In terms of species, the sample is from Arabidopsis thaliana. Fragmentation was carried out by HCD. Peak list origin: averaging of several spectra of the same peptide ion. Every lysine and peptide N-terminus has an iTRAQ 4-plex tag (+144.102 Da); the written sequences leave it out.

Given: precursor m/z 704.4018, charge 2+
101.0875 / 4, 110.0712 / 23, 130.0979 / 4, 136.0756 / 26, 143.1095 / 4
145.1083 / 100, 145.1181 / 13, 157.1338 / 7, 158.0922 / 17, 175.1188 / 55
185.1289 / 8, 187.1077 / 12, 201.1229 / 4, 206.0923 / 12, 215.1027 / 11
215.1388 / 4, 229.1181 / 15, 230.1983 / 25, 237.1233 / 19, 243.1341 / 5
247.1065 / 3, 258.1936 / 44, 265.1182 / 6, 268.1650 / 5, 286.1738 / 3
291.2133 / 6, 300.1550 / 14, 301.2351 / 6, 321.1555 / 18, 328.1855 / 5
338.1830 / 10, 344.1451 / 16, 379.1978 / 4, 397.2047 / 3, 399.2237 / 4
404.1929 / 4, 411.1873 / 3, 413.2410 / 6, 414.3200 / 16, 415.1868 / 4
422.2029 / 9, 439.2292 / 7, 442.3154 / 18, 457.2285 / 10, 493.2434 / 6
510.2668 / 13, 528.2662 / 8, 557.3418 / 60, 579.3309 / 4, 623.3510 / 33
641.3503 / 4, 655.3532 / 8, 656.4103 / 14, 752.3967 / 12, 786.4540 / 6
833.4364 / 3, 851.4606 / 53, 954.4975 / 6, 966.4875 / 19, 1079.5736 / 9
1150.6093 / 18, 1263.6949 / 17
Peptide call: LALDVEIATYR (99%)
Modified residues: only the fixed ones; Elemental formula: C61[13C]3H106N15[15N]O19; Monoisotopic mass: 1406.7891 Da; Bond coverage: 10 of 10; Residues whose order the peaks leave open: none
Peak labels: 136.08 imm Y, 145.11 tag ion, 157.13 AL-CO internal, 158.09 y1-NH3+, 175.12 y1+, 185.13 AL internal, 187.11 DV-CO internal, 201.12 LD-CO internal, 215.10 DV internal, 215.14 EI-CO internal, 229.12 LD internal, 230.20 a1+, 237.12 TY-CO internal, 243.13 EI internal, 247.11 TY-H2O internal, 258.19 b1+, 265.12 TY internal, 268.17 IAT-H2O internal, 286.17 IAT internal, 300.16 ALD internal, 301.24 a2+, 321.16 y2-NH3+, 328.19 LDV internal, 338.18 y2+, 344.15 DVE internal, 399.22 ALDV internal, 413.24 VEIA internal, 414.32 a3+, 422.20 y3-NH3+, 439.23 y3+, 442.32 b3+, 457.23 LDVE internal, 493.24 y4-NH3+, 510.27 y4+, 557.34 b4+, 623.35 y5+, 656.41 b5+, 752.40 y6+, 851.46 y7+, 966.49 y8+, 1079.57 y9+, 1150.61 y10+